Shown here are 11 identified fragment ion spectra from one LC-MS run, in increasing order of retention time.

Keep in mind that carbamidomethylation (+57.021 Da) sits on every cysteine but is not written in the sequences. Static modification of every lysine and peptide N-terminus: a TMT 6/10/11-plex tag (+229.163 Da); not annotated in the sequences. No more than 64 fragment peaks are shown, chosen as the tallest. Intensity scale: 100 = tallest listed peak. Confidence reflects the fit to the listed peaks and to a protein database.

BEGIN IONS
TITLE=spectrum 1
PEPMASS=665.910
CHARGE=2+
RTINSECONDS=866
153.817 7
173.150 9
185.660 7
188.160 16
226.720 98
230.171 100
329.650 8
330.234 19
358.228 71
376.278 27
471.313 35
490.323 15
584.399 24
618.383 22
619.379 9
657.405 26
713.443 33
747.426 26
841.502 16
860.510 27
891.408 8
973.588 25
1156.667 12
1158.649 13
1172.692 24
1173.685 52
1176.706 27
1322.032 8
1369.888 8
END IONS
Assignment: QLLEQNK
P(correct): 90%
Runners-up: none in contention
Modifications: only the fixed ones | Calculated mass: 1329.8022 Da
Peak assignments: 230.171 intact tag, 330.234 a1+, 358.228 b1+, 376.278 y1+, 471.313 b2+, 490.323 y2+, 584.399 b3+, 618.383 y3+, 619.379 y3+ isotope, 657.405 parent-NH3++, 713.443 b4+, 747.426 y4+, 841.502 b5+, 860.510 y5+, 973.588 y6+

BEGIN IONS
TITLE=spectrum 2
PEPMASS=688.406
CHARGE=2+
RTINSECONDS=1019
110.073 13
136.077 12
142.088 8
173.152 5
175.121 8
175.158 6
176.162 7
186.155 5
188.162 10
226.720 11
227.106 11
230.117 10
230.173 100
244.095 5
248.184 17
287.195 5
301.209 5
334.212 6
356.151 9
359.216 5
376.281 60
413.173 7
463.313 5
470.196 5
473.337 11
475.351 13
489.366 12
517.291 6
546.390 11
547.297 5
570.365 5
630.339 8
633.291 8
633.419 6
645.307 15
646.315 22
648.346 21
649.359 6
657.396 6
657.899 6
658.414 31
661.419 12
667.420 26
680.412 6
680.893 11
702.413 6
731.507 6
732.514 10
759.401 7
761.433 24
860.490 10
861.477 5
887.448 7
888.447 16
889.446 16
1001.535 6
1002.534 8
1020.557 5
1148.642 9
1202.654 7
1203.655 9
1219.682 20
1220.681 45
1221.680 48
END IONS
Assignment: GNEDLELK
P(correct): 90%
Runners-up: none in contention
Modifications: only the fixed ones | Calculated mass: 1374.7760 Da
Peak assignments: 230.173 intact tag, 287.195 b1+, 376.281 y1+, 489.366 y2+, 645.307 b4+, 731.507 y4+, 887.448 b6+

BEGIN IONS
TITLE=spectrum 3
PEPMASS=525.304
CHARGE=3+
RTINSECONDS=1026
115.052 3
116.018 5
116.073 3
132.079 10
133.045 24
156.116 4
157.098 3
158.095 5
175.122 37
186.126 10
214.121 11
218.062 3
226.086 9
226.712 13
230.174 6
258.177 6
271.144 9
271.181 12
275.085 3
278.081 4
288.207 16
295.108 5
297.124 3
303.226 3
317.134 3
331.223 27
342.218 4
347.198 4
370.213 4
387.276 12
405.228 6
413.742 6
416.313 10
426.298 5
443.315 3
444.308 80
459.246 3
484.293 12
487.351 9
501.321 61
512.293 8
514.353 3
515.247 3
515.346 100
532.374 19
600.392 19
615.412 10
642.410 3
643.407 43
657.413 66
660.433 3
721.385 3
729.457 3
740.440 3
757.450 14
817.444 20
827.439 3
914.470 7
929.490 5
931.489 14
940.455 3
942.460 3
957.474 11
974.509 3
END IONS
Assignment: TLAQNCGVNVIR
P(correct): 99%
Runners-up: none in contention
Modifications: only the fixed ones | Calculated mass: 1572.8609 Da | From protein: T-complex protein 1 subunit gamma (CCT3, Q84WV1) | Protein's organism: Arabidopsis thaliana
Peak assignments: 133.045 Imm-C(cam), 157.098 GV internal, 158.095 y1-NH3+, 175.122 y1+, 186.126 VN-CO internal, 214.121 VN internal, 218.062 CG internal, 230.174 intact tag, 271.144 GVN internal, 271.181 y2-NH3+, 275.085 NC internal, 288.207 y2+, 303.226 a1+, 317.134 CGV internal, 331.223 b1+, 370.213 GVNV internal, 387.276 y3+, 416.313 a2+, 426.298 b2-H2O+, 444.308 b2+, 484.293 y4-NH3+, 487.351 a3+, 501.321 y4+, 515.346 b3+, 600.392 y5+, 615.412 a4+, 643.407 b4+, 657.413 y6+, 729.457 a5+, 757.450 b5+, 817.444 y7+, 914.470 y8-NH3+, 931.489 y8+, 957.474 b7-NH3+, 974.509 b7+

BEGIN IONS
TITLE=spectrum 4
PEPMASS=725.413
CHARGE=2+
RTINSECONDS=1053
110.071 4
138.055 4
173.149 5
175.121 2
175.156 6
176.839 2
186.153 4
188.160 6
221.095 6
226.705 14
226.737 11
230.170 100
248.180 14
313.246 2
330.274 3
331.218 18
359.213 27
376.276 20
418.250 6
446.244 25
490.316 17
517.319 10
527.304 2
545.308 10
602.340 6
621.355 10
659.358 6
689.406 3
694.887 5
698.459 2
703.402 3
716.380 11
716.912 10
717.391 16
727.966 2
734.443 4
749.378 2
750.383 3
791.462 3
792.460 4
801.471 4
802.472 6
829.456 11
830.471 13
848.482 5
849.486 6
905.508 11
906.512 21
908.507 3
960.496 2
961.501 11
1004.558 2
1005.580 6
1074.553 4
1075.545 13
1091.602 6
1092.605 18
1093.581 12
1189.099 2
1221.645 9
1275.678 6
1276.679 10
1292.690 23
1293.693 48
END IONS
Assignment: ESVGGGLMNK
P(correct): 90%
Runners-up: none in contention
Modifications: only the fixed ones | Calculated mass: 1448.8063 Da
Peak assignments: 230.170 intact tag, 331.218 a1+, 359.213 b1+, 376.276 y1+, 418.250 a2+, 446.244 b2+, 490.316 y2+, 517.319 a3+, 527.304 b3-H2O+, 545.308 b3+, 602.340 b4+, 621.355 y3+, 659.358 b5+, 716.380 b6+, 734.443 y4+, 791.462 y5+, 801.471 a7+, 829.456 b7+, 848.482 y6+, 905.508 y7+, 960.496 b8+, 1004.558 y8+, 1074.553 b9+, 1091.602 y9+

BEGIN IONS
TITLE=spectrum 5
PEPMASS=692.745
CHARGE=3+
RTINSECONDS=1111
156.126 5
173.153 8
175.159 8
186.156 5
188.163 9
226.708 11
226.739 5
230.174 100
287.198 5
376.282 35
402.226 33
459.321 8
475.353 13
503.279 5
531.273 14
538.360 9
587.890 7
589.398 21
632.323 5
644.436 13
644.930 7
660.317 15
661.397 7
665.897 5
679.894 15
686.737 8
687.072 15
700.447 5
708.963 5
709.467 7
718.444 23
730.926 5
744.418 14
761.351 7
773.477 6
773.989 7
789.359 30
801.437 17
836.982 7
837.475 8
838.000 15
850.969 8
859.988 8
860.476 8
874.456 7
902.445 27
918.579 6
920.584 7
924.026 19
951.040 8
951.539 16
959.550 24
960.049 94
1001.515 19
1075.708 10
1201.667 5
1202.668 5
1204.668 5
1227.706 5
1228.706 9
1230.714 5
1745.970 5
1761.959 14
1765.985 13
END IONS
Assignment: GDEEELVKENVK
P(correct): 99%
Runners-up: none in contention
Modifications: only the fixed ones | Calculated mass: 2075.1719 Da | From protein: Oxygen-evolving enhancer protein 1-1, chloroplastic (PSBO1, P23321) | Protein's organism: Arabidopsis thaliana
Peak assignments: 230.174 intact tag, 287.198 b1+, 376.282 y1+, 402.226 b2+, 475.353 y2+, 503.279 a3+, 531.273 b3+, 538.360 y5++, 587.890 y6++, 589.398 y3+, 632.323 a4+, 644.436 y7++, 644.930 y7++ isotope, 660.317 b4+, 679.894 b8++, 686.737 parent-H2O+++, 687.072 parent-NH3+++, 708.963 y8++, 709.467 y8++ isotope, 718.444 y4+, 744.418 b9++, 773.477 y9++, 773.989 y9++ isotope, 789.359 b5+, 801.437 b10++, 838.000 y10++, 850.969 b11++, 874.456 a6+, 902.445 b6+, 1001.515 b7+, 1075.708 y5+

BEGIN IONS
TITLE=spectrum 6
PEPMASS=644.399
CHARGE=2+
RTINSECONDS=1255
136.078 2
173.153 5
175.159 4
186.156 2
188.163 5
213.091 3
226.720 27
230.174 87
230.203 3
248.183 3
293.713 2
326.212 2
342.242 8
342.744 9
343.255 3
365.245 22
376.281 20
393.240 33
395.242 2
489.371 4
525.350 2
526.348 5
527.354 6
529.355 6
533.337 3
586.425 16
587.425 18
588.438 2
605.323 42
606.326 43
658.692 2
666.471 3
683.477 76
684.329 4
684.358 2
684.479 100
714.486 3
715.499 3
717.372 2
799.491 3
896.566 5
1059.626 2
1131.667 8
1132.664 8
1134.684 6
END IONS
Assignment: YPDPPLK
P(correct): 99%
Runners-up: none in contention
Modifications: only the fixed ones | Calculated mass: 1286.7640 Da
Peak assignments: 136.078 Imm-Y, 230.174 intact tag, 342.242 y4++, 365.245 a1+, 376.281 y1+, 393.240 b1+, 489.371 y2+, 586.425 y3+, 605.323 b3+, 683.477 y4+

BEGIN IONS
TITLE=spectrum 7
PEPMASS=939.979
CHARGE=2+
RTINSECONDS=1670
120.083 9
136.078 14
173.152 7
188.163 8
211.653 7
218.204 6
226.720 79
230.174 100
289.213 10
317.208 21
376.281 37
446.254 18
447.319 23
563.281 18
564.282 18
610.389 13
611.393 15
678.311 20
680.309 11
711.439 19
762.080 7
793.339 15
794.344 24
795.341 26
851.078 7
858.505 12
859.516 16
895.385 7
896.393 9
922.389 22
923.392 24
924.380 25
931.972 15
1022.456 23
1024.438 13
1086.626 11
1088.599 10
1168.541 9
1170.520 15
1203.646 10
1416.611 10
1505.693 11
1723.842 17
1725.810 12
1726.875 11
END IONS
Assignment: SMDDDEVFTYAK
P(correct): 99%
Runners-up: none in contention
Modifications: only the fixed ones | Calculated mass: 1877.9123 Da
Peak assignments: 120.083 Imm-F, 136.078 Imm-Y, 230.174 intact tag, 289.213 a1+, 317.208 b1+, 376.281 y1+, 447.319 y2+, 563.281 b3+, 610.389 y3+, 678.311 b4+, 711.439 y4+, 793.339 b5+, 858.505 y5+, 922.389 b6+, 923.392 b6+ isotope, 924.380 b6+ 2nd isotope, 1086.626 y7+, 1168.541 b8+

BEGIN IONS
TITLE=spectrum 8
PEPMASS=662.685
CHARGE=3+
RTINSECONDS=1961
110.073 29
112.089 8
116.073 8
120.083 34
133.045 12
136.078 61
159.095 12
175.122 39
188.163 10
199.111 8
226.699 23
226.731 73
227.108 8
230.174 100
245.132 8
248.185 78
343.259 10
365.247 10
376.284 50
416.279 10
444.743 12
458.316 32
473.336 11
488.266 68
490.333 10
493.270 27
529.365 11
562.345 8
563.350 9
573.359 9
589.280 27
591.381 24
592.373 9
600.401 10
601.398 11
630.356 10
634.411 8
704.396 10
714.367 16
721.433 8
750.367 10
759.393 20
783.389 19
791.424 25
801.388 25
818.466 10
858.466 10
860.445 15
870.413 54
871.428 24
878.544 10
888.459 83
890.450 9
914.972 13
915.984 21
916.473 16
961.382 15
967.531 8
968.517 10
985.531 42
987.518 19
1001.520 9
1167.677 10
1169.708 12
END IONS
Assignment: EEPESSLPPSMDGLLR
P(correct): 99%
Runners-up: none in contention
Modifications: only the fixed ones | Calculated mass: 1984.9978 Da
Peak assignments: 112.089 Imm-R-NH3, 175.122 y1+, 230.174 intact tag, 444.743 y8++, 458.316 y4+, 488.266 b2+, 493.270 y9++, 704.396 y6+, 714.367 b4+, 783.389 b5-H2O+, 791.424 y7+, 870.413 b6-H2O+, 871.428 b6-H2O+ isotope, 967.531 y9-H2O+, 968.517 y9-NH3+, 985.531 y9+, 1001.520 b7+

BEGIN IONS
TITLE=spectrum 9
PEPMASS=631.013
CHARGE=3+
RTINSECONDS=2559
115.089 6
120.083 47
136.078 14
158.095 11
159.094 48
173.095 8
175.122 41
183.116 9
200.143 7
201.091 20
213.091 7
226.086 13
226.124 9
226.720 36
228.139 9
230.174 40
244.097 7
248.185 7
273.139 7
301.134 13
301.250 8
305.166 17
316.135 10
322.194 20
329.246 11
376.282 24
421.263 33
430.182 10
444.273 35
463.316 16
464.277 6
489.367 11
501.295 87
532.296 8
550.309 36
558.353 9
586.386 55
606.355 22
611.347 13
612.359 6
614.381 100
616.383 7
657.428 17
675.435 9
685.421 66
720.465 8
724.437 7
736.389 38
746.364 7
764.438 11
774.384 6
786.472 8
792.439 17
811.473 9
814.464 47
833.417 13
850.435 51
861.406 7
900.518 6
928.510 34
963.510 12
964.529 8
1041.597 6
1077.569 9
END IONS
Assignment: VDGIAENLNWEVFR
P(correct): 99%
Runners-up: none in contention
Modifications: only the fixed ones | Calculated mass: 1889.9839 Da
Peak assignments: 120.083 Imm-F, 158.095 y1-NH3+, 159.094 Imm-W, 173.095 AE-CO internal, 175.122 y1+, 200.143 NL-CO internal, 201.091 AE internal, 226.086 EN-H2O internal, 228.139 NL internal, 230.174 intact tag, 244.097 EN internal, 273.139 NW-CO internal, 301.134 NW internal, 301.250 a1+, 305.166 y2-NH3+, 316.135 WE internal, 322.194 y2+, 329.246 b1+, 421.263 y3+, 430.182 NWE internal, 444.273 b2+, 501.295 b3+, 532.296 y4-H2O+, 550.309 y4+, 586.386 a4+, 614.381 b4+, 657.428 a5+, 685.421 b5+, 736.389 y5+, 786.472 a6+, 814.464 b6+, 850.435 y6+, 900.518 a7+, 928.510 b7+, 1041.597 b8+, 1077.569 y8+

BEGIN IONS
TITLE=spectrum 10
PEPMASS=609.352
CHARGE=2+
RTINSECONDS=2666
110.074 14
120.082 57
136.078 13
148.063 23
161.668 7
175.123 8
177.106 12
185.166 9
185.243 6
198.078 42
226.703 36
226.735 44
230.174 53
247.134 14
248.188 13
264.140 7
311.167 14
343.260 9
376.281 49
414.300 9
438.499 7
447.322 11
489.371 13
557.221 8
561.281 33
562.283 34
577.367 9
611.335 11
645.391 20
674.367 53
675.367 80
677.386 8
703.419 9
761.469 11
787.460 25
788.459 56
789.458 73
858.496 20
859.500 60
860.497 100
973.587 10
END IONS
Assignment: ESDLLALVE
P(correct): 99%
Runners-up: none in contention
Modifications: only the fixed ones | Calculated mass: 1216.6754 Da
Peak assignments: 148.063 y1+, 230.174 intact tag, 247.134 y2+, 561.281 b3+, 674.367 b4+, 787.460 b5+, 858.496 b6+, 859.500 y8+

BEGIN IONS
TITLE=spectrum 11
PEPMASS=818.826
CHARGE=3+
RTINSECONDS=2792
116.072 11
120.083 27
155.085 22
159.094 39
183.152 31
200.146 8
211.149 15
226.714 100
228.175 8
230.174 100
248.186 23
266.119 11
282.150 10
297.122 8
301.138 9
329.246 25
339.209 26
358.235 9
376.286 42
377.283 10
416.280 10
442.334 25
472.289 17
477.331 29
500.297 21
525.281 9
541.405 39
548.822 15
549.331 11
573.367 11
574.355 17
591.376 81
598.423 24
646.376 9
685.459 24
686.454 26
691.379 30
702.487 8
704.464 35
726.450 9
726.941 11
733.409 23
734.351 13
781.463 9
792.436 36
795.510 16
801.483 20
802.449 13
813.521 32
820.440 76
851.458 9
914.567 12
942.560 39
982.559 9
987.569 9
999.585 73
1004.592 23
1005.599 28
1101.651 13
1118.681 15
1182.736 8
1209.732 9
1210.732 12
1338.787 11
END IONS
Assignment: VLVGSQEGPLQLWNINTK
P(correct): 99%
Runners-up: none in contention
Modifications: only the fixed ones | Calculated mass: 2453.4048 Da
Peak assignments: 155.085 GP internal, 159.094 Imm-W, 183.152 PL-CO internal, 211.149 PL internal, 230.174 intact tag, 301.138 WN internal, 329.246 b1+, 339.209 PLQ internal, 376.286 y1+, 377.283 y1+ isotope, 442.334 b2+, 477.331 y2+, 541.405 b3+, 573.367 y3-H2O+, 574.355 y3-NH3+, 591.376 y3+, 598.423 b4+, 685.459 b5+, 686.454 y4-H2O+, 704.464 y4+, 795.510 b6-H2O+, 801.483 y5-NH3+, 813.521 b6+, 914.567 a7+, 942.560 b7+, 982.559 b8-NH3+, 987.569 y6-NH3+, 999.585 b8+, 1004.592 y6+, 1005.599 y6+ isotope, 1209.732 b10+, 1210.732 b10+ isotope

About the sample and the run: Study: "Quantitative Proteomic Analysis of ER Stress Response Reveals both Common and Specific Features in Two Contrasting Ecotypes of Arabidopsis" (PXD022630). Taxonomy: Arabidopsis thaliana. Sample conditions: material: whole seedlings. The peptides come from proteins digested with trypsin. MS instrument: Q Exactive | fragmentation: HCD.